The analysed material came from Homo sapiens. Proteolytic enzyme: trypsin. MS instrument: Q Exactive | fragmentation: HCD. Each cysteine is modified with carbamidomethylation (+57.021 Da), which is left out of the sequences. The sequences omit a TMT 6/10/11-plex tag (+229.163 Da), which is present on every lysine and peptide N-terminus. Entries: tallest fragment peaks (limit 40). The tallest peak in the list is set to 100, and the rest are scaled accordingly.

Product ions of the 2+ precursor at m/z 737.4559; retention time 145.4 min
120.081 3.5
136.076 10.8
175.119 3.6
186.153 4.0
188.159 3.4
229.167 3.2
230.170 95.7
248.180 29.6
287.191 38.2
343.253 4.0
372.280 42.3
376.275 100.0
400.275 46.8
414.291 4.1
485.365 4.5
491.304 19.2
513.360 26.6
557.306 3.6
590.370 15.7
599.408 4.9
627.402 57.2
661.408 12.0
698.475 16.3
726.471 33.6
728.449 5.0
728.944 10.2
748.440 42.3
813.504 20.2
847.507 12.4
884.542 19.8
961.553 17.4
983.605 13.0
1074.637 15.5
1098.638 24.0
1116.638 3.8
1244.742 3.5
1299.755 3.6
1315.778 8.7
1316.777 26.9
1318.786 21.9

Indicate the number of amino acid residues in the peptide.
The peptide is 10 residues long.

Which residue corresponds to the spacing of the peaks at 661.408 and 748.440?
The spacing comes out at 87.032. That corresponds to serine (S), residue mass 87.032.

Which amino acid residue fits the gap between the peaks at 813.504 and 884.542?
Spacing 71.038 -> alanine (A), residue mass 71.037.

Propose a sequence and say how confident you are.
  GILNVSAVDK 99%

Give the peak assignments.
y1 (376.275), y2 (491.304), y3 (590.370), y4 (661.408), y5 (748.440), y6 (847.507), y7 (961.553), y8 (1074.637), b1 (287.191), b2 (400.275), b3 (513.360), b4 (627.402), b5 (726.471), b6 (813.504), b7 (884.542), b8 (983.605), b9 (1098.638), a2 (372.280), a3 (485.365), a4 (599.408), a5 (698.475), precursor-H2O^2 (728.449), precursor-NH3^2 (728.944), tag ion (230.170)

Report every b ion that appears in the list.
b1, b2, b3, b4, b5, b6, b7, b8 and b9.

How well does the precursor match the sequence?
Theoretical m/z = 737.4557, thus error = +0.3 ppm.

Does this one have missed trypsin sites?
No missed cleavages.